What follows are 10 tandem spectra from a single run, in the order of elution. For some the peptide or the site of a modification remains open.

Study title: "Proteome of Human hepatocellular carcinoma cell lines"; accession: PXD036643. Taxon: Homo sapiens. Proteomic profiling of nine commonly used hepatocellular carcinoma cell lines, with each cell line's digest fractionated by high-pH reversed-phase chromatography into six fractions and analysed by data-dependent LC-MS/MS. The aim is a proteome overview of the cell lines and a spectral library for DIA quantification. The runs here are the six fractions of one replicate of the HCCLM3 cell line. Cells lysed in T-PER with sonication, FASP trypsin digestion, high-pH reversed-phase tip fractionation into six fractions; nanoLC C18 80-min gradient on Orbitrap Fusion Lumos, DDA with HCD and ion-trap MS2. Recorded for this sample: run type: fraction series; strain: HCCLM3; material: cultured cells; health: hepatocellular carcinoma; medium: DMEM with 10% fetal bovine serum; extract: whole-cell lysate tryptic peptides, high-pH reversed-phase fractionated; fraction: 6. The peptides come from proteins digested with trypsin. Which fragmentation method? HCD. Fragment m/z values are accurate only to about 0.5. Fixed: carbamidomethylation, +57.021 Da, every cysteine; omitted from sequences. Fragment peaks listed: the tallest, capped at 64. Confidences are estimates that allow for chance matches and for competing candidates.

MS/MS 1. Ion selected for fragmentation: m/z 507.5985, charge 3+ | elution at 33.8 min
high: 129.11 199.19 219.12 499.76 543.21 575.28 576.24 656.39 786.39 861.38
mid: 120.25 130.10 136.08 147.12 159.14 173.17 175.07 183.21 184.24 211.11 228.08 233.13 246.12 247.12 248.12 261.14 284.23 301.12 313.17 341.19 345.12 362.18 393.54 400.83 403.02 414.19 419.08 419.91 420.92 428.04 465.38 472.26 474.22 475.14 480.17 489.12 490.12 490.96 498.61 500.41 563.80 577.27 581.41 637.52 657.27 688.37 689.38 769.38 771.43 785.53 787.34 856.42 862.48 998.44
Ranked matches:
* VFIYHGSANGINTK - 99%
Cleavages seen: 7 of 13
Residues the ladder does not order: V1-I3, G6-G10
Assigned peaks: 120.25 imm(F), 129.11 y1-H2O, 136.08 imm(Y), 147.12 y1, 219.12 a2, 345.12 y3-NH3, 362.18 y3, 403.02 y8^2+ or b7^2+, 475.14 y4, 499.76 y10^2+, 581.41 y11^2+, 637.52 b12^2+, 689.38 a6, 861.38 y9, 862.48 y9 isotope, 998.44 y10

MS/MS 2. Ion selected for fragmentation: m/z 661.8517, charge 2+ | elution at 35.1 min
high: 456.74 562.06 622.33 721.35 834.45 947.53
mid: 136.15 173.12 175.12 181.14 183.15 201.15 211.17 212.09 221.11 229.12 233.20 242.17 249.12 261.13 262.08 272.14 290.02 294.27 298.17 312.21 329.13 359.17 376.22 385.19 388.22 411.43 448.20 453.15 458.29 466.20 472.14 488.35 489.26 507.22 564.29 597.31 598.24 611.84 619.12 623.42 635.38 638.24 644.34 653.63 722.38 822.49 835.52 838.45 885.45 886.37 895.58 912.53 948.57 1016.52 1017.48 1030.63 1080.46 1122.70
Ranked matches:
* NNM(ox)LLVGVHGPR - 99%
Cleavages seen: 9 of 11
Cleavage: one end was not made by the enzyme
Residues the ladder does not order: G7-V8
Assigned peaks: 175.12 y1, 201.15 a2, 229.12 b2, 272.14 y2, 329.13 y3, 376.22 b3, 448.20 y4-H2O, 466.20 y4, 472.14 b4-NH3, 622.33 y6, 623.42 y6 isotope, 721.35 y7, 722.38 y7 isotope, 834.45 y8, 835.52 y8 isotope, 947.53 y9, 948.57 y9 isotope

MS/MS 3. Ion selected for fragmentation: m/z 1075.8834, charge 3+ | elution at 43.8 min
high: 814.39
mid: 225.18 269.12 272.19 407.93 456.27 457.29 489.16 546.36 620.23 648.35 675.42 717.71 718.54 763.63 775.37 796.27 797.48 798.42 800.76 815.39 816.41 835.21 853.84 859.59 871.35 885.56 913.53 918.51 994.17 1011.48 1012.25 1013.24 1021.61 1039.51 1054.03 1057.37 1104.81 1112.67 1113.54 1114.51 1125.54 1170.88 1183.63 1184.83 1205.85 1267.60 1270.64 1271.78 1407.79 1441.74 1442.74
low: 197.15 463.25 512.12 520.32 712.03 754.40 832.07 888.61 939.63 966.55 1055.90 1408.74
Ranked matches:
* ERPKPGFQVLDTTPYSHSANLAPPGPGHPR via the M+2 peak - 90%
Cleavages seen: 11 of 29
Residues the ladder does not order: E1-V9, L10-D11, T12-S16, G25-H28, P29-R30
Assigned peaks: 269.12 b2-NH3, 272.19 y2, 407.93 y8^2+, 520.32 b9^2+, 546.36 y5-NH3, 620.23 y6, 648.35 b6-NH3, 797.48 y8-NH3, 814.39 y8, 815.39 y8 isotope, 885.56 y9, 1039.51 b9, 1112.67 y11, 1113.54 b20^2+, 1183.63 y12, 1205.85 b22^2+, 1267.60 b11, 1270.64 y13, 1271.78 y13 isotope, 1407.79 y14, 1408.74 y14 isotope, 1441.74 a13

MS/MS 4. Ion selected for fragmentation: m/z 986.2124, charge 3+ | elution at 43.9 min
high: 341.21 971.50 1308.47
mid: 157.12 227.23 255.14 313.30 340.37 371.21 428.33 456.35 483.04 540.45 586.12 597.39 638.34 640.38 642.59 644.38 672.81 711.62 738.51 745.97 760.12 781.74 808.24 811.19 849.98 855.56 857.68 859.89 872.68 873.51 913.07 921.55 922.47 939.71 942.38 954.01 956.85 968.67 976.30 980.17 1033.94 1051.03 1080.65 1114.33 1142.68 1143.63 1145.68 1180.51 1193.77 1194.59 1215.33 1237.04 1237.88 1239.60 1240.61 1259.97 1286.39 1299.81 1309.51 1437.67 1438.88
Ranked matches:
* ALRPPHGPPRPGALTPTPSLSSQALPSPR via the M+1 peak - 99%
Cleavages seen: 11 of 28
Residues the ladder does not order: A1-R3, P5-G7, P8-R10, P11-T15, P16-T17, P18-L20, S22-Q23, P26-R29
Assigned peaks: 157.12 a2 or y1-H2O, 255.14 y2-NH3, 313.30 a3, 341.21 b3, 428.33 y8^2+, 456.35 y4, 540.45 b10^2+, 640.38 y6, 760.12 b15^2+, 849.98 b17-H2O^2+, 855.56 y8, 872.68 y26^3+, 942.38 y9, 980.17 precursor-H2O^3+, 1051.03 b21^2+, 1114.33 y22^2+, 1142.68 y11 or y23^2+, 1194.59 b24^2+, 1239.60 y12, 1240.61 y12 isotope, 1259.97 y25^2+, 1308.47 y26^2+, 1437.67 y14

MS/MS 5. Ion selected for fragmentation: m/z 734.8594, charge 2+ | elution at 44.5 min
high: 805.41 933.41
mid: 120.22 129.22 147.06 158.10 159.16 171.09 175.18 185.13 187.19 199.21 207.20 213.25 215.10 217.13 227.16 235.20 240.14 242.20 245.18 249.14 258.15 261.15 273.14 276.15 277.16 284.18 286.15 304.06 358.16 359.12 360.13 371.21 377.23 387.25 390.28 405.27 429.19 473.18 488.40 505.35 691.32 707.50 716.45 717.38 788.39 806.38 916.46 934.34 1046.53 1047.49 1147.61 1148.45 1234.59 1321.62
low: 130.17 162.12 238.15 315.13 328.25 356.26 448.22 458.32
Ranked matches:
* FSSTLQNWQTTR - 99%
Cleavages seen: 11 of 11
Cleavage: one end was not made by the enzyme
Residues the ladder does not order: none
Assigned peaks: 158.10 y1-NH3, 159.16 imm(W), 175.18 y1, 207.20 a2, 217.13 b2-H2O, 235.20 b2, 258.15 y2-H2O, 276.15 y2, 304.06 b3-H2O, 377.23 y3, 405.27 b4-H2O, 505.35 y4, 691.32 y5, 788.39 y6-NH3, 805.41 y6, 806.38 y6 isotope, 916.46 y7-NH3, 933.41 y7, 934.34 y7 isotope, 1046.53 y8, 1047.49 y8 isotope, 1147.61 y9, 1148.45 y9 isotope, 1234.59 y10, 1321.62 y11

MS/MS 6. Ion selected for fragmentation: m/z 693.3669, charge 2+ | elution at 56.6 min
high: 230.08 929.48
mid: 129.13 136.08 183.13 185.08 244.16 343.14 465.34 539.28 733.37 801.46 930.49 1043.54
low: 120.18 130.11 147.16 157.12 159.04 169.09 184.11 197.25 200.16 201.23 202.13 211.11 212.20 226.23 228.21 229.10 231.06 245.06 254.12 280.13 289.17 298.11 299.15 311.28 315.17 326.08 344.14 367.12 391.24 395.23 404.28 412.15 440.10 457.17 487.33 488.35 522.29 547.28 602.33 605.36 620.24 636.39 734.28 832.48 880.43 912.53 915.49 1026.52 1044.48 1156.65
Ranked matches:
* NN(deam)LNPVWRPFK - 80%
* N(deam)NLNPVWRPFK - 20%
These differ only in where the modification sits.
Assigned peaks (first sequence): 120.18 imm(F), 129.13 y1-H2O, 147.16 y1, 159.04 imm(W), 202.13 a2, 230.08 b2, 315.17 a3, 326.08 b3-NH3, 343.14 b3, 391.24 y3, 440.10 b4-NH3, 457.17 b4, 465.34 y7^2+, 522.29 y8^2+, 547.28 y4, 733.37 y5, 734.28 y5 isotope, 832.48 y6, 912.53 y7-NH3, 929.48 y7, 930.49 y7 isotope, 1026.52 y8-NH3, 1043.54 y8, 1044.48 y8 isotope, 1156.65 y9

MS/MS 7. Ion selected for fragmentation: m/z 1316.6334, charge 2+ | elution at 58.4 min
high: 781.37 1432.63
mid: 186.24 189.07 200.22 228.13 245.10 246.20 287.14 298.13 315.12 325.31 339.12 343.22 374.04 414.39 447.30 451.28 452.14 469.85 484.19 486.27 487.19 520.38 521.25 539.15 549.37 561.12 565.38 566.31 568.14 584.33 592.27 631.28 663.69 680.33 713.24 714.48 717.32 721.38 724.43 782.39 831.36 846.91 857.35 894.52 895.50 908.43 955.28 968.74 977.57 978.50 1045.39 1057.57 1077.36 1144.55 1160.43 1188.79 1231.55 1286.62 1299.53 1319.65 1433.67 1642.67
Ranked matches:
* STGQLNLSTSPINSSSYLGYNSNAR via the M+1 peak - 99%
Cleavages seen: 14 of 24
Residues the ladder does not order: S1-T2, G3-Q4, N6-L7, S8-S10, P11-I12, N13-S14, S22-R25
Assigned peaks: 189.07 b2, 228.13 b3-H2O or y2-H2O, 246.20 y2 or b3, 343.22 y3-NH3, 374.04 b4, 447.30 y4, 487.19 b5, 561.12 y5, 584.33 b6-NH3, 714.48 b7, 717.32 y13^2+, 724.43 y6, 781.37 y7, 782.39 y7 isotope, 894.52 y8, 1057.57 y9, 1144.55 y10, 1231.55 y11, 1432.63 y13, 1433.67 y13 isotope, 1642.67 y15

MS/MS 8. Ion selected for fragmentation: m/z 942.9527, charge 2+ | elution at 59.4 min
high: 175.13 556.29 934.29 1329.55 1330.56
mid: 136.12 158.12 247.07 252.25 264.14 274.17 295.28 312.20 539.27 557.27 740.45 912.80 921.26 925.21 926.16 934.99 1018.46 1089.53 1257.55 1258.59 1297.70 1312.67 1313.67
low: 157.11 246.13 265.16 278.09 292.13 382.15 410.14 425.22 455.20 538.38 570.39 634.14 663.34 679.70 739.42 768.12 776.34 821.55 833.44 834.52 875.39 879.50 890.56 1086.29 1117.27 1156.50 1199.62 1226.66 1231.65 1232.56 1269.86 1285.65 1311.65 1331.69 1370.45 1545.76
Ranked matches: no confident match

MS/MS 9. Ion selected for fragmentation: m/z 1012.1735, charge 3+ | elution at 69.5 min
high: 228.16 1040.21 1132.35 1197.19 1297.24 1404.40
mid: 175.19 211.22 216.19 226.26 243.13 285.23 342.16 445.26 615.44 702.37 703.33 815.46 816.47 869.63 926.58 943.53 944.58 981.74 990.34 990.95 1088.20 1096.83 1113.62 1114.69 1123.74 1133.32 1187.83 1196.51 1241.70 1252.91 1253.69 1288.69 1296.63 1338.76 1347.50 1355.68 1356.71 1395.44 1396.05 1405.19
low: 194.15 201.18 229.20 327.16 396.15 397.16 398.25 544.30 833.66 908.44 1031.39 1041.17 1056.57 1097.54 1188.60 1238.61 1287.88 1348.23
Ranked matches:
* VQNTSLEAIVQNASSDNQGIQLSAVQAAR, carrying a sodium ion in place of a proton (+21.982 Da) at an undetermined site - 90%
Assigned peaks: 175.19 y1, 228.16 b2, 342.16 b3, 445.26 y4, 544.30 y5, 615.44 y6, 702.37 y7, 703.33 y7 isotope, 815.46 y8, 816.47 y8 isotope, 869.63 y17^2+, 926.58 y18^2+, 943.53 y9, 944.58 y9 isotope, 990.95 y19^2+, 1040.21 y20^2+, 1056.57 y10, 1096.83 y21^2+, 1113.62 y11, 1114.69 y11 isotope, 1132.35 y22^2+, 1196.51 y23^2+, 1241.70 y12, 1296.63 y25^2+, 1347.50 y26^2+, 1355.68 y13, 1356.71 y13 isotope, 1395.44 b27^2+ or y27-H2O^2+, 1404.40 y27^2+

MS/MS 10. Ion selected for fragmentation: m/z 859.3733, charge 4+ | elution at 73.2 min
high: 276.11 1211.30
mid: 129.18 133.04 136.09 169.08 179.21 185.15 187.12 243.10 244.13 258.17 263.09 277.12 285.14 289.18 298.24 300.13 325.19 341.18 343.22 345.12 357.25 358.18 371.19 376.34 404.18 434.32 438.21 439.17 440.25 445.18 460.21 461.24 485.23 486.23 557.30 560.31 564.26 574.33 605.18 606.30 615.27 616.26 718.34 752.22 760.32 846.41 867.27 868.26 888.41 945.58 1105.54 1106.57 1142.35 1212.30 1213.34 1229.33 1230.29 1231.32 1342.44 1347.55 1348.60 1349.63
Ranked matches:
* HFCCFDCDSILAGEIYVMVNDKPVCKPC - 99%
Cleavages seen: 14 of 27
Cleavage: one end was not made by the enzyme
Residues the ladder does not order: H1-F2, C7-D8, L11-V17, M18-D21, P23-V24, P27-C28
Assigned peaks: 136.09 imm(Y), 258.17 y2-H2O, 276.11 y2, 285.14 b2, 404.18 y3, 434.32 b6^2+, 445.18 b3, 564.26 y4, 605.18 b4, 615.27 b9^2+, 752.22 b5, 760.32 y6, 867.27 b6, 868.26 b6 isotope, 888.41 y7, 1142.35 b8, 1211.30 b9-H2O, 1212.30 b9-H2O isotope, 1229.33 b9, 1230.29 b9 isotope, 1342.44 b10, 1347.55 y11